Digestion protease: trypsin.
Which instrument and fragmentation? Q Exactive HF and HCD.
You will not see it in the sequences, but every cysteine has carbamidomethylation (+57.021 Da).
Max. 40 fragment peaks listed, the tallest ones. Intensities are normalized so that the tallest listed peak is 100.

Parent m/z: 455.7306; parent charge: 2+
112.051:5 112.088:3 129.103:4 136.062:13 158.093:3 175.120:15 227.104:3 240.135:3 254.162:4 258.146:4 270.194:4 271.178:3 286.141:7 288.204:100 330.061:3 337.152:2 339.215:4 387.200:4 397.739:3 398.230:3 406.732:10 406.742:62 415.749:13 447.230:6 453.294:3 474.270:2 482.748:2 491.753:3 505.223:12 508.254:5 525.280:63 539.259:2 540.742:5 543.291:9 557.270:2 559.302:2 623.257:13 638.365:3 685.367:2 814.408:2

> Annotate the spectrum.
175.120 y1 +R; 288.204 y2 +I; 474.270 y4 +AD; 270.194 b2 +RL; 623.257 b5 +S[Phospho]AD; 158.093 y1-NH3; 271.178 y2-NH3; 543.291 y5-H3PO4; 339.215 b3-H3PO4; 525.280 b5-H3PO4; 638.365 b6-H3PO4; 406.742 prec-H3PO4(2+); 112.088 immonium R-NH3

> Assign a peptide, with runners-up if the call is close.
{"RLS[Phospho]ADIR": 0.99}

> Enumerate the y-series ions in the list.
y1, y2 and y4.

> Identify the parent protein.
Microtubule-associated serine/threonine-protein kinase 3 (MAST3, O60307), residues 745 to 751.

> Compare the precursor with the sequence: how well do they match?
+3.6 ppm, based on a calculated m/z of 455.7289.

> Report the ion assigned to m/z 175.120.
The ion y1 accounts for m/z 175.120: the last residue (R), charge 1+.